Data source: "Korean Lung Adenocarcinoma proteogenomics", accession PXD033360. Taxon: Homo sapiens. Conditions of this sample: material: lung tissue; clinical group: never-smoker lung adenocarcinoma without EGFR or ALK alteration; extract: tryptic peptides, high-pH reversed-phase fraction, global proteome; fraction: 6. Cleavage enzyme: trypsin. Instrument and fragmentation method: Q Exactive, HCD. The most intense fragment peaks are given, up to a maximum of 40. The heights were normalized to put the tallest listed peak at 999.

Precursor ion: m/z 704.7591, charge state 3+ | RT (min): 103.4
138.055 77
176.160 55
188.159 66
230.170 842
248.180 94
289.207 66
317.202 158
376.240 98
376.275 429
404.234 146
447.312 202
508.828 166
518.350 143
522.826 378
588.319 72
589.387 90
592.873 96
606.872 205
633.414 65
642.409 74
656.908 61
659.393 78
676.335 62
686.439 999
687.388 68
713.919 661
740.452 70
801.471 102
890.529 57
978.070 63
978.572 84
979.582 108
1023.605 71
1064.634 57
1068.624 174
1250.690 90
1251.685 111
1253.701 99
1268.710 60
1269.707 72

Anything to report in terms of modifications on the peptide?
Yes, it bears a TMT 6/10/11-plex tag on the N-terminus, a TMT 6/10/11-plex tag on K6 and a TMT 6/10/11-plex tag on K15.

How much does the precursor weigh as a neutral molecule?
Taking the proton mass 1.00728 off the m/z and then multiplying by 3 gives 2111.255 Da.

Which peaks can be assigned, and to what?
376.275 y1; 447.312 y2; 518.350 y3; 589.387 y4; 686.439 y5; 801.471 y6; 1068.624 y9; 317.202 b1; 404.234 b2; 588.319 b4; 687.388 b5; 522.826 b6++; 606.872 b8++; 713.919 b10++; 289.207 a1; 376.240 a2; 659.393 a5; 230.170 intact tag

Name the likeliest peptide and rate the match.
(tmt)-SSPSVK(tmt)PAVDPAAAK(tmt) - 99%

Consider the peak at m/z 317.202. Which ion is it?
m/z 317.202 is assigned as b1, that is, the first residue (S), charge 1+.

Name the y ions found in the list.
y1, y2, y3, y4, y5, y6 and y9.

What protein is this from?
Anamorsin (CIAPIN1, Q6FI81), residues 182 to 196.

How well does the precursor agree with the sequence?
With a calculated m/z of 704.7592, the error comes to -0.2 ppm.